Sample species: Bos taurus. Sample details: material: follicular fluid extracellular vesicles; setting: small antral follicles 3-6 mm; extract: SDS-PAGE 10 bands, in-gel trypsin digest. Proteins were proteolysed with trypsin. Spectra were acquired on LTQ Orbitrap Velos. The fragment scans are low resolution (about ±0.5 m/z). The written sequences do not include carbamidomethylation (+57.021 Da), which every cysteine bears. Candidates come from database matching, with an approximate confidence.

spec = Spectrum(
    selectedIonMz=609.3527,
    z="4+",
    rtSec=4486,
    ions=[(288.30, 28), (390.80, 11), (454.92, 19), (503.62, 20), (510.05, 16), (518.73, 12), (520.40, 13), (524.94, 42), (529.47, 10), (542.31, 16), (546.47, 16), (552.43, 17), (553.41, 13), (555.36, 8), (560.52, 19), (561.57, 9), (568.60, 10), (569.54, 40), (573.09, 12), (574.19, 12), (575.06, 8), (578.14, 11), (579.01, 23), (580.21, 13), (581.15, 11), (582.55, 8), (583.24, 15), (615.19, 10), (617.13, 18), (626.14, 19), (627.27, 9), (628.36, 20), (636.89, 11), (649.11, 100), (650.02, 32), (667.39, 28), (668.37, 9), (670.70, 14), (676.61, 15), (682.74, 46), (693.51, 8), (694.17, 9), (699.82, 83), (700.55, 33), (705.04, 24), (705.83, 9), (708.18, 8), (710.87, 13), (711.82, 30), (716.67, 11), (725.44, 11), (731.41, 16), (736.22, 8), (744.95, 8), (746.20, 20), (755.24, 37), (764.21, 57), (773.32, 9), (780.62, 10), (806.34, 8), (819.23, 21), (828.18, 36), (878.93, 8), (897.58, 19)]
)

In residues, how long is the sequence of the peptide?
21 amino acid residues.

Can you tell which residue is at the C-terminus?
Arginine, symbol R.

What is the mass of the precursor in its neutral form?
Multiplying (m/z − 1.00728) by 4 gives a neutral mass of 2433.382 Da.

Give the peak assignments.
  288.30 y2
  649.11 y11^2
  699.82 y12^2
  764.21 y13^2
  828.18 y14^2
  667.39 b6
  780.62 b7
  390.80 b7^2
  454.92 b8^2
  569.54 b10^2
  626.14 b11^2
  676.61 b12^2
  668.37 b6 isotope

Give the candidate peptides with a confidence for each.
- SRPVINIQQTITVTPNRIDLR (prob. 99%)

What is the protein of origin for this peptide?
Integrin alpha-6 (ITGA6, E1BFQ6), residues 503 to 523.

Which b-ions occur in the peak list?
b6, b7, b8, b10, b11 and b12.

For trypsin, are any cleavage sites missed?
It contains 1, located after R17.